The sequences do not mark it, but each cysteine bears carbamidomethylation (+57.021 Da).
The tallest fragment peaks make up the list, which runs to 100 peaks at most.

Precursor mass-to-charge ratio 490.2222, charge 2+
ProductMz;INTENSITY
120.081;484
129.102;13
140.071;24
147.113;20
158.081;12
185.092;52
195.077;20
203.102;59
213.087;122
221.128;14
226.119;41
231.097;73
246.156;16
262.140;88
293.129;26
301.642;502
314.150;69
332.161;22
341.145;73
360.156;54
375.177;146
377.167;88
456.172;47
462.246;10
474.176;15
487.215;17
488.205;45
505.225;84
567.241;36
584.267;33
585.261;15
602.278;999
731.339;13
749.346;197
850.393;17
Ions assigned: imm(F) = 120.081, y1-H2O = 129.102, y1 = 147.113, a2 = 203.102, b2-H2O = 213.087, PQ internal = 226.119, b2 = 231.097, y2 = 262.140, y5-NH3(2+) = 293.129, y5(2+) = 301.642, PQD internal = 341.145, b3-H2O = 360.156, y6(2+) = 375.177, y3 = 377.167, PQDD internal = 456.172, y4-H2O = 487.215, y4 = 505.225, y5-H2O = 584.267, b5-H2O = 585.261, y5 = 602.278, y6-H2O = 731.339, y6 = 749.346, y7 = 850.393
Peptide call: ETFPQDDK 99%
PTMs: none | Elemental formula: C42H62N10O17 | Monoisotopic mass: 978.4294 Da

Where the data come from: Recorded for this sample: run type: standard. Spectra were acquired by HCD fragmentation. Origin: chemical peptide synthesis.